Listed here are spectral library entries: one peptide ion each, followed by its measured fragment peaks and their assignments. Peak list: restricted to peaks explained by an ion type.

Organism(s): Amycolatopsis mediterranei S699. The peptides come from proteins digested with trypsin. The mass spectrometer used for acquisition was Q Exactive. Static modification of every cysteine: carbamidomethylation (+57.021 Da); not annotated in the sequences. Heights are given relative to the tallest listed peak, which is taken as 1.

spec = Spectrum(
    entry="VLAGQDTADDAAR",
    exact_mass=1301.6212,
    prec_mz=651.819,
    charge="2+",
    mz_array=np.array([101.071,158.092,175.119,185.165,213.159,246.156,257.124,284.197,301.115,317.192,372.151,432.219,547.247,618.280,719.331,834.358,1019.431,1090.478]),
    intensity_array=np.array([0.13,0.03,0.13,1.00,0.74,0.02,0.07,0.10,0.02,0.21,0.07,0.14,0.14,0.10,0.17,0.16,0.06,0.07]),
    label=["imm(Q)","y_1-NH3","y_1","a_2","b_2","y_2","int. AGQ","b_3","int. GQD","y_3","int. AGQD","y_4","y_5","y_6","y_7","y_8","y_10","y_11"]
)
Certainty: 99%